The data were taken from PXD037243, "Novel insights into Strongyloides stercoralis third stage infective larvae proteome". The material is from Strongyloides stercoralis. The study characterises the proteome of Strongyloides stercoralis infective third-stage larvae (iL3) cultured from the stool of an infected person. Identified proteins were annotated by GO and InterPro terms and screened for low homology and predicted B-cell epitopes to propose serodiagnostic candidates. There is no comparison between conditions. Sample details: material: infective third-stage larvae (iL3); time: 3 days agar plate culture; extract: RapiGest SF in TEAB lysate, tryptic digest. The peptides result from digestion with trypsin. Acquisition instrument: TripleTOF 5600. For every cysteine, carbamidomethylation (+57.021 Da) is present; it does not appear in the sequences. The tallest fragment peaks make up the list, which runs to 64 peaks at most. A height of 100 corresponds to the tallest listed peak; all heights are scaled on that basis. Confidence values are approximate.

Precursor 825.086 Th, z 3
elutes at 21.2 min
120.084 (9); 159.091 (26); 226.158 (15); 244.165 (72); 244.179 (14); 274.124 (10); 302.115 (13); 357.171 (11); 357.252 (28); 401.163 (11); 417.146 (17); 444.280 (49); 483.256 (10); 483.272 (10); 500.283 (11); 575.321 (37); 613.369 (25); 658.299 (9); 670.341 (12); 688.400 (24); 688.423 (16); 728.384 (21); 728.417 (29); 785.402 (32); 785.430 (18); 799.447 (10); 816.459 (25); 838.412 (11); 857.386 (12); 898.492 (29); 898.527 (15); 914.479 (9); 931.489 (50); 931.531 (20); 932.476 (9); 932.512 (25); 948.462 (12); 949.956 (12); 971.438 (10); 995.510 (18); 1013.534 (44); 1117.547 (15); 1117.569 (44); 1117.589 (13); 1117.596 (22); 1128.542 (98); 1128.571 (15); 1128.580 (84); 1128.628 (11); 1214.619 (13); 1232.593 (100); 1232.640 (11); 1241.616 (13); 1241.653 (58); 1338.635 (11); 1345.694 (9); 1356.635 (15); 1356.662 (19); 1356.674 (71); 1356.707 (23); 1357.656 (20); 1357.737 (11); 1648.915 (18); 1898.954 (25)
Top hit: KGSINLDGLDDIDWDQLMSLPK [99%]
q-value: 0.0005
Protein match: Phosphoenolpyruvate carboxykinase [GTP] (A0A0K0EJZ6)
Residues: 596-617
Protein's organism: Strongyloides stercoralis
Residues whose order the peaks leave open: K1-N5, P21-K22
Ions assigned:
- imm. W, 159.091
- y2, 244.165
- internal DW, 302.115
- y3, 357.252
- internal DGLD, 401.163
- y4, 444.280
- b5-NH3, 483.256
- b5, 500.283
- y5, 575.321
- b6, 613.369
- y6, 688.400
- b7, 728.384
- b8, 785.402
- y7-NH3, 799.447
- y7, 816.459
- b9, 898.492
- y8-NH3, 914.479
- y8, 931.489
- b17++, 949.956
- b10-H2O, 995.510
- b10, 1013.534
- y9, 1117.569
- b11, 1128.542
- y10, 1232.593
- b12, 1241.653
- b13-H2O, 1338.635
- y11, 1345.694
- b13, 1356.662
- b13 iso1, 1357.656